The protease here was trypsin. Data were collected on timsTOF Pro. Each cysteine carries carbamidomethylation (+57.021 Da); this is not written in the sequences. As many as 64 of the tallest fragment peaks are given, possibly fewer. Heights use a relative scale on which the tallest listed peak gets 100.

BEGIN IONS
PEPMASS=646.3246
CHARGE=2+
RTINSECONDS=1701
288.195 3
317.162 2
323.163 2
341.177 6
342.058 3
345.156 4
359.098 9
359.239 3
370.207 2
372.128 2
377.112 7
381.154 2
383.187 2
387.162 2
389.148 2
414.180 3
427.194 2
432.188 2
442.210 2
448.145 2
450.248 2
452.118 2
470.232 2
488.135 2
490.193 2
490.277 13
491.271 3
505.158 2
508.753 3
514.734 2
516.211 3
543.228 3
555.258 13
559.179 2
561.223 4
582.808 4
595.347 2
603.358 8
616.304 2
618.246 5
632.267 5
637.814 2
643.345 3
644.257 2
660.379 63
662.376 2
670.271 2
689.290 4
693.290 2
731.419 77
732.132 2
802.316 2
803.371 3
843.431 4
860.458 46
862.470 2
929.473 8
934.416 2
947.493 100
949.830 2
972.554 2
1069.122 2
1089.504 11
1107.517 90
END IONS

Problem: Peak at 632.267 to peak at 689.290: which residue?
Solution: The step is 57.023; glycine (G) has residue mass 57.021 and matches it.

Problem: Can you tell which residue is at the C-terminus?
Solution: R (arginine).

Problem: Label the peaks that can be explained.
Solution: 359.239 (y3 +ALR) | 490.277 (y4 +M) | 603.358 (y5 +L) | 660.379 (y6 +G) | 731.419 (y7 +A) | 860.458 (y8 +E) | 947.493 (y9 +S) | 1107.517 (y10 +C) | 345.156 (b3 +AIC) | 432.188 (b4 +S) | 561.223 (b5 +E) | 632.267 (b6 +A) | 689.290 (b7 +G) | 643.345 (y6-NH3) | 843.431 (y8-NH3) | 929.473 (y9-H2O) | 1089.504 (y10-H2O) | 414.180 (b4-H2O) | 317.162 (a3) | 637.814 (precursor-NH3++) | 359.098 (int CSE-H2O) | 377.112 (int CSE) | 448.145 (int CSEA) | 490.193 (int ICSE)

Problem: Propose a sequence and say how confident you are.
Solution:
- AICSEAGLMALR - confident

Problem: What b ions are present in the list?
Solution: b3, b4, b5, b6 and b7.